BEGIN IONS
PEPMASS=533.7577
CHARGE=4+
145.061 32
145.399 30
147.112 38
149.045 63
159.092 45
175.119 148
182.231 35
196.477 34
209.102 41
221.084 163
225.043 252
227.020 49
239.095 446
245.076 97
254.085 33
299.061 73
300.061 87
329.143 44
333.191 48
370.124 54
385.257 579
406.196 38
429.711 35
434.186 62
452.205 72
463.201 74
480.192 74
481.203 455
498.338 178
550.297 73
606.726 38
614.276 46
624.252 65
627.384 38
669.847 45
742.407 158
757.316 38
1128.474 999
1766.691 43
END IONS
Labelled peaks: 175.119: y1; 385.257: y3; 498.338: y4; 627.384: y5; 742.407: y6; 209.102: b2; 624.252: b5; 1128.474: b9; 614.276: b10(2+); 245.076: ED internal
Proposed peptides:
- AHYHDLFEDVYDELPLR - very strong
Chemical formula: C98H138N24O30
Calculated mass: 2131.0011 Da
Share of listed intensity explained: 48%
Cleavages seen: 9 of 16
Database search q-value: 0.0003
Observed mass: 2131.002 Da
Order taken from the database: A1-H2, Y3-D5, L6-D9, P15-L16

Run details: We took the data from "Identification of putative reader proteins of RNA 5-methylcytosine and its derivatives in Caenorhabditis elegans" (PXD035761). The biological source of the sample is Caenorhabditis elegans. RNA pulldown study to find proteins that read 5-methylcytosine (m5C) and its oxidised derivatives (hm5C, hm5Cm, f5C) in C. elegans. Biotinylated RNA baits carrying modified cytosines in single-strand, double-strand and loop contexts were incubated with whole-worm lysates from gravid adults, with beads-only and unmodified-C baits as controls, in biological triplicate. The sample: material: whole worm lysate, RNA bait pulldown; time: gravid adult; medium: NGM plates with E. coli HB101. Proteins were cut into peptides with trypsin. These spectra were measured on Q Exactive. Where isotope peaks gave a fragment's charge, it was converted to its singly charged m/z.